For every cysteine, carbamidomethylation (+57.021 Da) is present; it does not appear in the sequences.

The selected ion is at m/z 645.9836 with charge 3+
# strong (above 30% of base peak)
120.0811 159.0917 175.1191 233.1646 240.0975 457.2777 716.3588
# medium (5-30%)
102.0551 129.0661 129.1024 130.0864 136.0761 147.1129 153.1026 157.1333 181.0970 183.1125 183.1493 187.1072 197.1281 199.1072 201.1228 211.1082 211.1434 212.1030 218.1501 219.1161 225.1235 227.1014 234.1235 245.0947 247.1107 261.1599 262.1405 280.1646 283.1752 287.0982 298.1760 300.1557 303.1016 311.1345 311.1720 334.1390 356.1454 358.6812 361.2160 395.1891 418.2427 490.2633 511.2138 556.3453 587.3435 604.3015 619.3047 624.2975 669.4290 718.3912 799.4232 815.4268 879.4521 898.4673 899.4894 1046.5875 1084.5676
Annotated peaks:
mz,ion
175.1191,y1
361.2160,y3
490.2633,y4
619.3047,y5
716.3588,y6
358.6812,y6²⁺
815.4268,y7
261.1599,b2
898.4673,y8-CH4SO
1084.5676,y10-CH4SO
233.1646,a2
280.1646,internal PIS-H2O
298.1760,internal PIS
356.1454,internal PEE
102.0551,imm(E)
120.0811,imm(F)
Peptide call: LFDSDPISVM[+15.9949]VPEEVSR, 0.90
Modifications: oxidation on M10
Formula: C84H134N20O30S
Mass error: -0.3 ppm
Matched intensity: 37%
Bond coverage: 7 of 16
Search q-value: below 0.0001
Protein: Clusterin (CLU, A0ABI7ZKA1)
Organism: Felis catus
Measured neutral mass: 1934.929 Da

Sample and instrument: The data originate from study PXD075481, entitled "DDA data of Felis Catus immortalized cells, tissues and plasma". The sample analysed here came from Felis catus. Experimental condition: material: brain tissue; health: healthy. The digesting enzyme was trypsin. The measurements used Q Exactive HF as the mass spectrometer and HCD for fragmentation.